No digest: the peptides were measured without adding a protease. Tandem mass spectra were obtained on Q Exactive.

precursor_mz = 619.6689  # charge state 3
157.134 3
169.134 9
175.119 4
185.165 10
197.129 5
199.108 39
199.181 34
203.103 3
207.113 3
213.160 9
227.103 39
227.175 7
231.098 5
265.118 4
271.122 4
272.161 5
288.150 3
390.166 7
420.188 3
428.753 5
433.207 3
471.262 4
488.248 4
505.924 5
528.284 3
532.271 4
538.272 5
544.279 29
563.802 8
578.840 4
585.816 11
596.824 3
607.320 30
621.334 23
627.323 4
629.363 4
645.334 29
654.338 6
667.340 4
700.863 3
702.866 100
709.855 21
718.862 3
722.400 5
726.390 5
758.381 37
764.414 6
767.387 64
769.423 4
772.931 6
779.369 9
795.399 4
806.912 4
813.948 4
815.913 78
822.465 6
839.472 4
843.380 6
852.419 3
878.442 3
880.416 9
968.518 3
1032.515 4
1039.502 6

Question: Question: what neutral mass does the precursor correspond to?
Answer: 1855.985 Da = 3 × (m/z − 1.00728).

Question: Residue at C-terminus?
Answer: Proline, P.

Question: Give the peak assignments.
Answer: 231.10 is y(2) +DP, 488.25 is y(4) +TR, 428.75 is y(7)²⁺ +IVR, 585.82 is y(10)²⁺ +NAE, 621.33 is y(11)²⁺ +A, 702.87 is y(12)²⁺ +Y, 767.39 is y(13)²⁺ +E, 815.91 is y(14)²⁺ +P, 544.28 is y(14)³⁺, 227.18 is b(2) +LL, 813.95 is b(14)²⁺, 627.32 is y(5)-NH3, 726.39 is y(6)-NH3, 839.47 is y(7)-NH3, 968.52 is y(8)-NH3, 758.38 is y(13)-H2O²⁺, 806.91 is y(14)-H2O²⁺, 199.18 is a(2), 185.17 is int IV-CO, 199.11 is int PE-CO, 213.16 is int IV, 227.10 is int PE, 390.17 is int PEY, 420.19 is int YANA

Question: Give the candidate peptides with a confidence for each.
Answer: LLPEYANAEIVRTRDP
Chance of being right: 0.99
Lower-ranked matches: none